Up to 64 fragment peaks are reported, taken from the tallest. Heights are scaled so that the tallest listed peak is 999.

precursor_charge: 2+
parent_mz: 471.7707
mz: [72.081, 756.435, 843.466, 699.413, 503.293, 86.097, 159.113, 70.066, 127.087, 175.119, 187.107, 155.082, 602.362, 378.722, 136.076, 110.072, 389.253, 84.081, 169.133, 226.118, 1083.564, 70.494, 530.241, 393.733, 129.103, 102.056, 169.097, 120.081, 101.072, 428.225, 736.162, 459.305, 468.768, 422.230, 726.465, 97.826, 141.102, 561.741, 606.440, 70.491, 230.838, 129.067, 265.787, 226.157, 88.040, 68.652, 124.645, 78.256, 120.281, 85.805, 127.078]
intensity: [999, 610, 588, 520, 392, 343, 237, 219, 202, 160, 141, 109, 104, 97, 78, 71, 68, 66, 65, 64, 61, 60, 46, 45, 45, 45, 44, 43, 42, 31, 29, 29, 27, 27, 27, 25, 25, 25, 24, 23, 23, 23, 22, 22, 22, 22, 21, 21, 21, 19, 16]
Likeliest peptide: VSGPVNLTR, 0.99
Mods: none; Mass error: -2.7 ppm; Intensity explained: 80%; Backbone bonds with an ion: 7 of 8; Observed mass: 941.527 Da; Order taken from the database: L7-T8
Annotation: 72.081 is imm. V; 756.435 is y7; 843.466 is y8; 699.413 is y6; 503.293 is y4; 86.097 is imm. L/I; 159.113 is a2; 70.066 is imm. P; 127.087 is internal-GP-CO; 175.119 is y1; 187.107 is b2; 155.082 is internal-GP; 602.362 is y5; 378.722 is y7(2+); 389.253 is y3; 226.118 is b3-H2O; 169.097 is b2-H2O

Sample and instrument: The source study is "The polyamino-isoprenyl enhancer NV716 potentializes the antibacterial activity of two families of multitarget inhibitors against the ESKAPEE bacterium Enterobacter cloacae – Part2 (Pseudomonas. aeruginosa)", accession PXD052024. The sample was sourced from Pseudomonas aeruginosa BWHPSA046. Conditions of this sample: strain: PAO1; material: total cell lysate; extract: streptavidin enrichment of desthiobiotin-clicked proteins. The digesting enzyme was trypsin. The mass spectrometer used for acquisition was Q Exactive Plus. Fragments with a clear isotope pattern were recalculated as singly charged ions.